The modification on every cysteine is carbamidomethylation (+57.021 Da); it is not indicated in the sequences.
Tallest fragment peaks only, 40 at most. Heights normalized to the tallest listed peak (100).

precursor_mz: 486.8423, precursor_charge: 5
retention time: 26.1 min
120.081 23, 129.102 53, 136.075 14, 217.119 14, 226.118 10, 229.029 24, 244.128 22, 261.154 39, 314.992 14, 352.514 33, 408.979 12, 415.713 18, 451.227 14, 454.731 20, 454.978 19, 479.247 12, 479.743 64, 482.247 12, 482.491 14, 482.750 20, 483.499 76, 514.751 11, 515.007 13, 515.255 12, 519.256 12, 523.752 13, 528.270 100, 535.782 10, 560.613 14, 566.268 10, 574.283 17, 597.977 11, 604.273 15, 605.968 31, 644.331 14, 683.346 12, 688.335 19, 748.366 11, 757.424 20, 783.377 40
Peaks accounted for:
| m/z | ion |
|---|---|
| 415.713 | y9²⁺ |
| 451.227 | y10²⁺ |
| 479.743 | y11²⁺ |
| 528.270 | y12²⁺ |
| 352.514 | y12³⁺ |
| 605.968 | y19³⁺ |
| 523.752 | b9²⁺ |
| 574.283 | b10²⁺ |
| 688.335 | b12²⁺ |
| 519.256 | y12-H2O²⁺ |
| 514.751 | b9-H2O²⁺ |
| 226.118 | internal PGA |
| 515.255 | b9-H2O²⁺ 13C |
Call: KLGRCESQSTLDPGAGEARAGGGR
Assignment confidence: 90%
PTMs: only the fixed ones
Elemental formula: C96H164N36O36S
Calculated mass: 2429.1830 Da
Precursor mass error: -3.2 ppm
Share of listed intensity explained: 39%
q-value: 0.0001
Protein: Neuronal pentraxin-1 (NPTX1, Q15818)
Residues the ladder does not order: K1-C5, E6-S9, L11-D12, G16-R24

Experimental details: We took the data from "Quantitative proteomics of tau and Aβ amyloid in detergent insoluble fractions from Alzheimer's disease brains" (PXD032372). Origin (species): Homo sapiens. Conditions of this sample: material: frontal cortex; clinical group: Alzheimer's disease. Digestion enzyme: Lys-N. Fragmentation was carried out by HCD, with Orbitrap Eclipse as the instrument.